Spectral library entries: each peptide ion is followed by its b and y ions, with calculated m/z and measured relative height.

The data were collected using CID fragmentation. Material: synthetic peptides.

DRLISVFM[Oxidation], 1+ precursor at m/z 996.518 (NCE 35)
    313.122 = 17 y_2
    385.219 = 16 b_3
    412.190 = 8 y_3
    498.303 = 38 b_4
    499.222 = 22 y_4
    585.336 = 28 b_5
    612.306 = 11 y_5
    684.404 = 82 b_6
    725.390 = 13 y_6
    831.472 = 492 b_7
    881.491 = 999 y_7

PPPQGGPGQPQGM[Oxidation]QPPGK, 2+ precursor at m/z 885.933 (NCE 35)
    292.166 = 2 b_3
    301.187 = 81 y_3
    398.240 = 740 y_4
    420.224 = 82 b_4
    477.246 = 34 b_5
    478.237 = 6 y_9^2
    526.298 = 37 y_5
    534.267 = 33 b_6
    542.266 = 2 y_10^2
    570.777 = 3 y_11^2
    619.303 = 15 y_12^2
    631.320 = 8 b_7
    647.814 = 8 y_13^2
    673.334 = 6 y_6
    676.325 = 25 y_14^2
    688.341 = 21 b_8
    730.355 = 108 y_7
    740.354 = 18 y_15^2
    788.880 = 810 y_16^2
    816.400 = 653 b_9
    837.407 = 999 y_17^2
    858.414 = 13 y_8
    913.453 = 10 b_10
    955.467 = 679 y_9
    1041.511 = 127 b_11
    1083.525 = 10 y_10
    1098.533 = 27 b_12
    1140.547 = 17 y_11
    1237.599 = 135 y_12
    1245.568 = 70 b_13
    1294.621 = 50 y_13
    1351.642 = 112 y_14
    1373.627 = 567 b_14
    1470.679 = 15 b_15
    1479.701 = 7 y_15
    1576.754 = 106 y_16
    1624.754 = 1 b_17

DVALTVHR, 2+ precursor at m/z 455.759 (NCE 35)
    175.119 = 96 y_1
    215.103 = 411 b_2
    256.651 = 34 y_4^2
    286.140 = 519 b_3
    312.178 = 189 y_2
    313.193 = 140 y_5^2
    348.711 = 847 y_6^2
    368.703 = 3 b_7^2
    398.245 = 177 y_7^2
    399.224 = 129 b_4
    411.246 = 281 y_3
    500.271 = 66 b_5
    512.294 = 999 y_4
    599.340 = 14 b_6
    625.378 = 475 y_5
    696.415 = 708 y_6
    736.399 = 102 b_7
    795.484 = 1 y_7

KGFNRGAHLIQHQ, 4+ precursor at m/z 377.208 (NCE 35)
    147.076 = 140 y_1
    167.100 = 3 b_3^2
    186.124 = 2 b_2
    201.784 = 1 b_5^3
    224.121 = 2 b_4^2
    244.470 = 5 b_7^3
    259.145 = 7 y_6^3
    263.143 = 25 y_4^2
    284.135 = 60 y_2
    290.156 = 18 b_8^3
    302.172 = 8 b_5^2
    319.685 = 118 y_5^2
    327.851 = 40 b_9^3
    330.682 = 19 b_6^2
    333.192 = 21 b_3
    365.545 = 165 b_10^3
    366.201 = 80 b_7^2
    388.214 = 10 y_6^2
    408.232 = 27 b_11^3
    412.194 = 216 y_3
    434.730 = 244 b_8^2
    440.902 = 51 y_11^3
    447.235 = 8 b_4
    452.243 = 23 y_8^2
    459.909 = 999 y_12^3
    491.272 = 188 b_9^2
    525.278 = 94 y_4
    530.294 = 8 y_9^2
    547.815 = 49 b_10^2
    587.315 = 5 y_10^2
    603.336 = 286 b_5
    611.844 = 199 b_11^2
    638.362 = 22 y_5
    660.358 = 1 b_6
    660.850 = 1 y_11^2
    680.373 = 1 b_12^2
    689.360 = 1 y_12^2
    731.395 = 1 b_7
    775.421 = 1 y_6
    868.454 = 1 b_8
    1094.622 = 1 b_10

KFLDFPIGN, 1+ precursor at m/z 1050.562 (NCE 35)
    303.166 = 13 y_3
    389.255 = 57 b_3
    400.219 = 275 y_4
    504.282 = 202 b_4
    547.287 = 494 y_5
    651.350 = 999 b_5
    662.314 = 43 y_6
    748.403 = 39 b_6
    775.398 = 29 y_7
    861.487 = 461 b_7
    918.508 = 539 b_8
    922.467 = 116 y_8

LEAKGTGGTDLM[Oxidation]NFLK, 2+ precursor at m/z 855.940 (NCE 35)
    243.134 = 11 b_2
    260.197 = 15 y_2
    314.171 = 40 b_3
    407.265 = 27 y_3
    408.217 = 7 b_9^2
    442.266 = 47 b_4
    465.730 = 3 b_10^2
    499.255 = 47 y_8^2
    499.287 = 47 b_5
    521.308 = 43 y_4
    522.272 = 24 b_11^2
    527.766 = 3 y_9^2
    556.276 = 13 y_10^2
    595.790 = 4 b_12^2
    600.335 = 82 b_6
    606.800 = 7 y_11^2
    635.311 = 14 y_12^2
    652.811 = 16 b_13^2
    657.357 = 37 b_7
    668.344 = 68 y_5
    699.358 = 261 y_13^2
    714.378 = 26 b_8
    726.345 = 189 b_14^2
    734.877 = 999 y_14^2
    781.428 = 244 y_6
    782.887 = 113 b_15^2
    799.398 = 65 y_15^2
    815.426 = 276 b_9
    896.455 = 56 y_7
    930.453 = 168 b_10
    997.502 = 51 y_8
    1043.537 = 32 b_11
    1054.524 = 108 y_9
    1111.545 = 252 y_10
    1190.572 = 34 b_12
    1212.593 = 126 y_11
    1269.614 = 569 y_12
    1304.615 = 24 b_13
    1397.709 = 14 y_13
    1451.683 = 38 b_14
    1468.746 = 19 y_14
    1564.768 = 38 b_15
    1597.789 = 1 y_15

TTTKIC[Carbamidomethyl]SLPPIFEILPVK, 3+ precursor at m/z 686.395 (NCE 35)
    203.103 = 3 b_2
    246.181 = 1 y_2
    273.168 = 1 b_5^2
    285.205 = 1 y_5^2
    304.150 = 1 b_3
    343.234 = 36 y_3
    353.184 = 2 b_6^2
    396.700 = 4 b_7^2
    423.260 = 7 y_7^2
    432.245 = 13 b_4
    453.242 = 31 b_8^2
    456.318 = 33 y_4
    501.768 = 21 b_9^2
    528.329 = 10 y_9^2
    545.329 = 12 b_5
    550.294 = 9 b_10^2
    569.402 = 17 y_5
    576.855 = 999 y_10^2
    606.836 = 29 b_11^2
    633.397 = 12 y_11^2
    680.371 = 9 b_12^2
    698.445 = 22 y_6
    705.360 = 12 b_6
    744.892 = 12 b_13^2
    792.392 = 29 b_7
    801.434 = 45 b_14^2
    813.470 = 13 y_14^2
    845.513 = 38 y_7
    857.976 = 62 b_15^2
    877.518 = 7 y_15^2
    905.476 = 354 b_8
    906.502 = 173 b_16^2
    928.042 = 45 y_16^2
    958.597 = 8 y_8
    978.566 = 3 y_17^2
    1002.529 = 4 b_9
    1055.650 = 63 y_9
    1099.582 = 1 b_10
    1152.703 = 85 y_10
    1212.666 = 3 b_11
    1488.777 = 1 b_13

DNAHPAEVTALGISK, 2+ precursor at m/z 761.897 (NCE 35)
    230.077 = 7 b_2
    234.145 = 20 y_2
    301.114 = 8 b_3
    345.213 = 2 y_7^2
    347.229 = 12 y_3
    368.156 = 2 b_7^2
    394.747 = 3 y_8^2
    404.250 = 39 y_4
    438.173 = 215 b_4
    459.269 = 4 y_9^2
    468.215 = 11 b_9^2
    494.787 = 11 y_10^2
    517.334 = 31 y_5
    535.226 = 11 b_5
    543.314 = 29 y_11^2
    560.275 = 6 b_11^2
    588.372 = 45 y_6
    588.786 = 45 b_12^2
    606.263 = 13 b_6
    611.843 = 122 y_12^2
    645.328 = 12 b_13^2
    647.362 = 33 y_13^2
    688.844 = 28 b_14^2
    689.419 = 58 y_7
    704.383 = 184 y_14^2
    735.306 = 39 b_7
    788.488 = 40 y_8
    834.374 = 39 b_8
    917.530 = 43 y_9
    935.422 = 13 b_9
    988.567 = 75 y_10
    1006.459 = 32 b_10
    1085.620 = 999 y_11
    1119.543 = 50 b_11
    1176.564 = 56 b_12
    1222.679 = 21 y_12
    1289.648 = 59 b_13
    1293.716 = 2 y_13
    1376.680 = 18 b_14

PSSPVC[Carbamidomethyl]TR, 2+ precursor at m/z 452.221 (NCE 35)
    175.119 = 52 y_1
    185.092 = 288 b_2
    268.136 = 9 y_4^2
    272.124 = 196 b_3
    276.167 = 51 y_2
    316.663 = 231 y_5^2
    360.179 = 349 y_6^2
    369.177 = 320 b_4
    403.695 = 23 y_7^2
    436.197 = 208 y_3
    468.245 = 14 b_5
    535.266 = 280 y_4
    628.276 = 33 b_6
    632.318 = 999 y_5
    719.350 = 891 y_6
    729.324 = 17 b_7
    806.383 = 344 y_7

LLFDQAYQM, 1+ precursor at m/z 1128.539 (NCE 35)
    374.244 = 5 b_3
    441.180 = 35 y_3
    489.271 = 70 b_4
    512.217 = 20 y_4
    617.329 = 132 b_5
    640.276 = 32 y_5
    688.366 = 437 b_6
    755.303 = 56 y_6
    851.430 = 700 b_7
    902.371 = 150 y_7
    979.488 = 999 b_8
    1015.455 = 29 y_8

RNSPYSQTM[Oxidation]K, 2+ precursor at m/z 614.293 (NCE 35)
    271.151 = 104 b_2
    294.148 = 166 y_2
    353.169 = 73 b_6^2
    358.183 = 303 b_3
    387.179 = 31 y_6^2
    395.196 = 698 y_3
    455.236 = 24 b_4
    467.723 = 236 b_8^2
    618.299 = 80 b_5
    705.331 = 415 b_6
    833.390 = 999 b_7
    870.403 = 291 y_7
    934.438 = 909 b_8
    957.435 = 83 y_8
    1071.478 = 178 y_9
    1081.473 = 670 b_9

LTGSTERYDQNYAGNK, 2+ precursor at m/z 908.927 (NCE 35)
    261.156 = 16 y_2
    272.160 = 1 b_3
    318.177 = 79 y_3
    359.193 = 8 b_4
    389.214 = 146 y_4
    460.240 = 12 b_5
    512.241 = 11 b_9^2
    552.278 = 99 y_5
    576.270 = 9 b_10^2
    589.283 = 10 b_6
    614.789 = 15 y_10^2
    633.291 = 40 b_11^2
    666.321 = 111 y_6
    679.310 = 36 y_11^2
    714.823 = 50 b_12^2
    729.834 = 37 y_12^2
    745.384 = 132 b_7
    750.342 = 31 b_13^2
    773.350 = 47 y_13^2
    794.379 = 438 y_7
    801.861 = 184 y_14^2
    835.874 = 64 b_15^2
    852.385 = 169 y_15^2
    1023.474 = 999 b_9
    1072.469 = 83 y_9
    1151.533 = 233 b_10
    1228.571 = 135 y_10
    1265.576 = 310 b_11
    1357.613 = 21 y_11
    1428.639 = 350 b_12
    1458.661 = 20 y_12
    1499.676 = 434 b_13
    1545.693 = 1 y_13
    1556.698 = 163 b_14
    1602.714 = 23 y_14
    1670.740 = 110 b_15

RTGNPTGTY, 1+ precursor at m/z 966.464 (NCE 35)
    315.178 = 180 b_3
    340.150 = 73 y_3
    429.220 = 920 b_4
    441.198 = 23 y_4
    526.273 = 95 b_5
    538.251 = 800 y_5
    627.321 = 175 b_6
    652.294 = 71 y_6
    684.342 = 341 b_7
    709.315 = 78 y_7
    785.390 = 999 b_8
    810.363 = 86 y_8